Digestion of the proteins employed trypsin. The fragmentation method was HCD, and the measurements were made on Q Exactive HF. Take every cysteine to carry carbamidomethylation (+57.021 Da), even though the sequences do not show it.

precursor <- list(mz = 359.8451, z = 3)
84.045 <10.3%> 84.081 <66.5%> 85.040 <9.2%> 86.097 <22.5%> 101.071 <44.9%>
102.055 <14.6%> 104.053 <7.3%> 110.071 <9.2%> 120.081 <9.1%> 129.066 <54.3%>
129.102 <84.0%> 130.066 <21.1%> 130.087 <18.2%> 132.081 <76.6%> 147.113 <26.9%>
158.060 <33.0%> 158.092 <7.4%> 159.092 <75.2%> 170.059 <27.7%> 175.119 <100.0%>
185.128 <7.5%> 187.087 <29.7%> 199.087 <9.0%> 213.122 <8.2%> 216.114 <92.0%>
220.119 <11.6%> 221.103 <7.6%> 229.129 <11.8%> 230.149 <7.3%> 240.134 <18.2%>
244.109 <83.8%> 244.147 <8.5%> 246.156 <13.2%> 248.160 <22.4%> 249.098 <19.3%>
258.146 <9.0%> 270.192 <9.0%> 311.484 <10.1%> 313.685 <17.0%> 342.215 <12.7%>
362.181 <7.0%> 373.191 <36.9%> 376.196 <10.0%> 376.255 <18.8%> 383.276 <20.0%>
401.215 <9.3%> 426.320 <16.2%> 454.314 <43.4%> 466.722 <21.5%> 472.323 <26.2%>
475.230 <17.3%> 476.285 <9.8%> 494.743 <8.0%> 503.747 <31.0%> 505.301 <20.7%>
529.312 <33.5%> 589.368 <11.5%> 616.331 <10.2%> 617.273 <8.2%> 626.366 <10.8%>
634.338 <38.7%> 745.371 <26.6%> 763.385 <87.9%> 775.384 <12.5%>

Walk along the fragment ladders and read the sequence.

Neutral mass 1076.513 Da (precursor m/z 359.8451, 3+).

Stepping through the y ions from the C-terminus, beginning from water plus a proton (19.018):
y1 147.113: +128.095 = K
y2 248.160: +101.047 = T
y3 376.255: +128.095 = K
y4 505.301: +129.046 = E
y5 634.338: +129.037 = E
y6 763.385: +129.047 = E
Final y -> MH+: 314.14 = maybe Q + W; order not shown

From these steps alone: [314.14 Da]EEEKTK.

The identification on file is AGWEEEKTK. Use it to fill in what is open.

Gap 314.14 -> AGW (314.138)
The whole peptide comes to 1076.514 Da, against 1076.513 measured.

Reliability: almost certain
Peak assignments:
- 147.113: y1
- 248.160: y2
- 376.255: y3
- 505.301: y4
- 634.338: y5
- 763.385: y6
- 475.230: y7(2+)
- 503.747: y8(2+)
- 129.066: b2
- 129.102: y1-H2O
- 130.087: y1-NH3
- 230.149: y2-H2O
- 244.147: y4-H2O(2+)
- 616.331: y5-H2O
- 745.371: y6-H2O
- 373.191: y6-H2O(2+)
- 466.722: y7-NH3(2+)
- 494.743: y8-H2O(2+)
- 101.071: a2
- 84.045: E-H2O immonium
- 84.081: K-NH3 immonium
- 102.055: E immonium
- 159.092: W immonium